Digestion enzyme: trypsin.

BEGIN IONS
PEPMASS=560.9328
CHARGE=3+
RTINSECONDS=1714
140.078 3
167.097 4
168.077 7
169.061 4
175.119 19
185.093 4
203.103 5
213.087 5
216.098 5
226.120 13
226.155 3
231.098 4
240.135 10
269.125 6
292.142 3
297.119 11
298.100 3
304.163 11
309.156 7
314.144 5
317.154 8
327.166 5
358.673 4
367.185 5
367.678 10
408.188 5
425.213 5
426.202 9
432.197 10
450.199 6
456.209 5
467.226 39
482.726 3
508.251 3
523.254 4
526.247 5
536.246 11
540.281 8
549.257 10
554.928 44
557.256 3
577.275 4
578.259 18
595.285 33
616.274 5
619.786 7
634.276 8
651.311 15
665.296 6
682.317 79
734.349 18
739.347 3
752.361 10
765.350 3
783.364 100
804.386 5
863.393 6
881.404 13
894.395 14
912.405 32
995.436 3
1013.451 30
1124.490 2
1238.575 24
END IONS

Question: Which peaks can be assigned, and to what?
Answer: 168.077 b2-H2O; 169.061 b2-NH3; 175.119 y1; 203.103 internal-TE-CO; 213.087 internal-TE-H2O; 216.098 internal-SQ; 226.120 internal-PQ; 226.155 internal-KP; 231.098 internal-TE; 297.119 b3-H2O; 304.163 y2; 309.156 internal-PQT-H2O; 327.166 internal-PQT; 425.213 b4-H2O; 426.202 b4-NH3; 450.199 y3-NH3; 456.209 internal-PQTE; 467.226 y3; 523.254 b5-NH3; 540.281 b5; 554.928 precursor-H2O+++; 557.256 internal-PQTET; 577.275 y4-H2O; 578.259 y4-NH3; 595.285 y4; 619.786 y10++; 651.311 b6-NH3; 665.296 y5-NH3; 682.317 y5; 739.347 y12-H2O++; 752.361 b7-NH3; 765.350 y6-H2O; 783.364 y6; 881.404 b8-NH3; 894.395 y7-H2O; 912.405 y7; 995.436 y8-H2O; 1013.451 y8; 1124.490 y9-NH3; 1238.575 y10

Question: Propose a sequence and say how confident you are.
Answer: QGEKPQTETSQYER (99%)

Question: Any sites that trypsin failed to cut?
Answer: There are none.